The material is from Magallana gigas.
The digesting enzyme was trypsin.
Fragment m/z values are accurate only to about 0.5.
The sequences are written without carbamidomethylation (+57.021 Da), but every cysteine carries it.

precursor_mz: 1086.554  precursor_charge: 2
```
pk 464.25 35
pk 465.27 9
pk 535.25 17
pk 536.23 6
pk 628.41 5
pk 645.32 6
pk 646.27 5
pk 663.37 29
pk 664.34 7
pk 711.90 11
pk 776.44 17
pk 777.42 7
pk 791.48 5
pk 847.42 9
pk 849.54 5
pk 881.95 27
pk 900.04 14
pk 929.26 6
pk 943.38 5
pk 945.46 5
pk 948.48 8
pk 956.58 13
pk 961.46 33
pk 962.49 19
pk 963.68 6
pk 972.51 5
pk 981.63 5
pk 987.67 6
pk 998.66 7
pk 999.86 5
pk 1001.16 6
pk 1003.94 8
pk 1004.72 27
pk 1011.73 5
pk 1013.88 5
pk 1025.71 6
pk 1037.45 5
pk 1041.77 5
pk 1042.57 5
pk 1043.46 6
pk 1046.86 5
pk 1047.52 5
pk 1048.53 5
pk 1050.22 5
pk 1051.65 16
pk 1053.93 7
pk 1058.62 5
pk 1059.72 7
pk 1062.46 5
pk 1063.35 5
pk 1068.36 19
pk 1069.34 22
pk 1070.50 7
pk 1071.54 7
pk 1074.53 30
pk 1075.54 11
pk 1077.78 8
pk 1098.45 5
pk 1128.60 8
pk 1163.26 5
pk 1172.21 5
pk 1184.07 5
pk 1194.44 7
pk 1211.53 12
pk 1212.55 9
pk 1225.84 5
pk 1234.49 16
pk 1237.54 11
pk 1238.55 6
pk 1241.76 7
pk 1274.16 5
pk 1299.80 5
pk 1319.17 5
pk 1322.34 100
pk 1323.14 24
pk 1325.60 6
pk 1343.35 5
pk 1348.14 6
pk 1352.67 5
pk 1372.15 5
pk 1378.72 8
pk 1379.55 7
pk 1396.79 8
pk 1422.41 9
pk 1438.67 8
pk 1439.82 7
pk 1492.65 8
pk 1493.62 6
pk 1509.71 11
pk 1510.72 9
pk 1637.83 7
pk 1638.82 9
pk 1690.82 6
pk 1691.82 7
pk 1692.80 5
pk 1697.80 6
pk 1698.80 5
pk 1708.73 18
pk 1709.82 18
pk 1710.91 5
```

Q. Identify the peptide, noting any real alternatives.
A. IFITSGDSNYINAIQAPGYK
Match confidence: 99%

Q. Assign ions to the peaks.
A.
y4+: 464.25
y5+ +A: 535.25
y6+ +Q: 663.37
y7+ +I: 776.44
y8+ +A: 847.42
y9+ +N: 961.46
y10+ +I: 1074.53
y11+ +Y: 1237.54
y13+ +SN: 1438.67
y16+ +SGD: 1697.80
y17++ +T: 900.04
y18++ +I: 956.58
b10+: 1098.45
b11+ +I: 1211.53
b12+ +N: 1325.60
b14+ +AI: 1509.71
b15+ +Q: 1637.83
b16+ +A: 1708.73
y6-H2O+: 645.32
b11-NH3+: 1194.44
b14-NH3+: 1492.65
b16-H2O+: 1690.82
b16-NH3+: 1691.82
y4+ isotope: 465.27
y5+ isotope: 536.23
y6+ isotope: 664.34
y9+ isotope: 962.49
y10+ isotope: 1075.54
b11+ isotope: 1212.55
y11+ isotope: 1238.55
y13+ isotope: 1439.82
b14-NH3+ isotope: 1493.62
b14+ isotope: 1510.72
b16-NH3+ isotope: 1692.80
y16+ isotope: 1698.80
b16+ isotope: 1709.82

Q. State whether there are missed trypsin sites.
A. The peptide contains none.

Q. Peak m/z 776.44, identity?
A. m/z 776.44 corresponds to y7+, i.e. the last 7 residues (IQAPGYK), charge 1+.